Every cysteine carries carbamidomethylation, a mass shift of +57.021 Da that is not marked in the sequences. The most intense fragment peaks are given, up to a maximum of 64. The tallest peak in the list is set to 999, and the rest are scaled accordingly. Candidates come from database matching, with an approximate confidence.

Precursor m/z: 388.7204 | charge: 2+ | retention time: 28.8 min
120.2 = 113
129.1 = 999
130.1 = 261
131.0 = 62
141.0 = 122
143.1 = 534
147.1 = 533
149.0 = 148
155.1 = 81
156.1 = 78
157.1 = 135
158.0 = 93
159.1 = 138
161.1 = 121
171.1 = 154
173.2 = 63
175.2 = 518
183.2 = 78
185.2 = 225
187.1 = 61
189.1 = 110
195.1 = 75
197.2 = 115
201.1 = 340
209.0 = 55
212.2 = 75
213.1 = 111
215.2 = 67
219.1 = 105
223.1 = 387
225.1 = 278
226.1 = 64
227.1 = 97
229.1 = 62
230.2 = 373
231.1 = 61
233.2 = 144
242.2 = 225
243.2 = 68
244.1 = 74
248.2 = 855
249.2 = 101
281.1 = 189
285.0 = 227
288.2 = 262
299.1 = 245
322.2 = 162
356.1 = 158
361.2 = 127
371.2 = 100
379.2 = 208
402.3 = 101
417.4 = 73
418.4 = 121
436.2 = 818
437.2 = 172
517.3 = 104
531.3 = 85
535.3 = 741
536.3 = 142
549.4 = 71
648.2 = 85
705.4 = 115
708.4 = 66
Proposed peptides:
1. AGIVGMTK (prob. 99%)
Modifications: none; Formula: C33H61N9O10S; Monoisotopic mass: 775.4262 Da; Bonds covered: 7 of 7; Precursor neutral mass: 775.426 Da; Order taken from the database: none
Interpreted peaks: [(129.1, "b2"), (147.1, "y1"), (230.2, "y2-H2O"), (242.2, "b3"), (248.2, "y2"), (361.2, "y3-H2O"), (379.2, "y3"), (436.2, "y4"), (437.2, "y4 M+1"), (517.3, "y5-H2O"), (535.3, "y5"), (536.3, "y5 M+1"), (705.4, "y7")]

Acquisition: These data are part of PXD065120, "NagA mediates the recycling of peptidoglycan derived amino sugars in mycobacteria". Source species: Mycolicibacterium smegmatis. Sample conditions: material: whole cells; medium: Middlebrook 7H9; time: mid-exponential phase (OD600 0.8); genotype: wild type. Protease: trypsin. Data were collected on Orbitrap Fusion. Fragment masses are of low resolution, good to about 0.5 m/z.